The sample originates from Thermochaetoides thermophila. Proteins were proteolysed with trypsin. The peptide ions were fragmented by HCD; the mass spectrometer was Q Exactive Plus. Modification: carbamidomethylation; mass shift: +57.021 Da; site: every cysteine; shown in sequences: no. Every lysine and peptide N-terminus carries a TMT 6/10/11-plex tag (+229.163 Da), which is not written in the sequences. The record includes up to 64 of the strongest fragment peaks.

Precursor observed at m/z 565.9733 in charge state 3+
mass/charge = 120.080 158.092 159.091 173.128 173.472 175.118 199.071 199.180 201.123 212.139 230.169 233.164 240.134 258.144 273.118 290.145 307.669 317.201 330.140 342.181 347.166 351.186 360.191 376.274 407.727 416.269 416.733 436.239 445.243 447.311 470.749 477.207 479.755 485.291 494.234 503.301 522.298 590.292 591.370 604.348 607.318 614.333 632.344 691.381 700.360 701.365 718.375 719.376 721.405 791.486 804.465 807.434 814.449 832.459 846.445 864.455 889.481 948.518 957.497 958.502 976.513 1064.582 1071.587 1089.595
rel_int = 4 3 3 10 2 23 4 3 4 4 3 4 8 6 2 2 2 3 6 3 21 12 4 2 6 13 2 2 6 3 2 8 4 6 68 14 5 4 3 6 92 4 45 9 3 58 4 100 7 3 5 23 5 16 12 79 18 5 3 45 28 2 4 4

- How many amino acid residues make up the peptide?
  Length: 14 residues.

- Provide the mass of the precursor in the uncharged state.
  Result 1694.898 Da; calc: (m/z − 1.00728) × 3.

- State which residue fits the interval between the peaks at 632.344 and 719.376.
  Observed difference: 87.032. Matching residue: serine (S). Residue mass: 87.032.

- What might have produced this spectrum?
  #1 SVSESLGSILFGDR: 0.99

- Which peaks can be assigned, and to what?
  {"120.080": "imm(F)", "158.092": "y1-17", "173.128": "internal-SL-28", "175.118": "y1", "201.123": "internal-SL", "230.169": "whole tag", "240.134": "internal-SLG-18", "258.144": "internal-SLG", "273.118": "y2-17", "290.145": "y2", "317.201": "b1", "330.140": "y3-17", "347.166": "y3", "416.269": "b2", "477.207": "y4-17", "485.291": "b3-18", "494.234": "y4", "503.301": "b3", "590.292": "y5-17", "604.348": "a4", "607.318": "y5", "614.333": "b4-18", "632.344": "b4", "691.381": "a5", "701.365": "b5-18", "719.376": "b5", "804.465": "a6", "807.434": "y7", "814.449": "b6-18", "832.459": "b6", "846.445": "y8-18", "864.455": "y8", "889.481": "b7", "948.518": "a8", "958.502": "b8-18", "976.513": "b8", "1071.587": "b9-18", "1089.595": "b9"}

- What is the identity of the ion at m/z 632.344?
  m/z 632.344 is due to b4, that is, the first 4 residues (SVSE), charge 1+.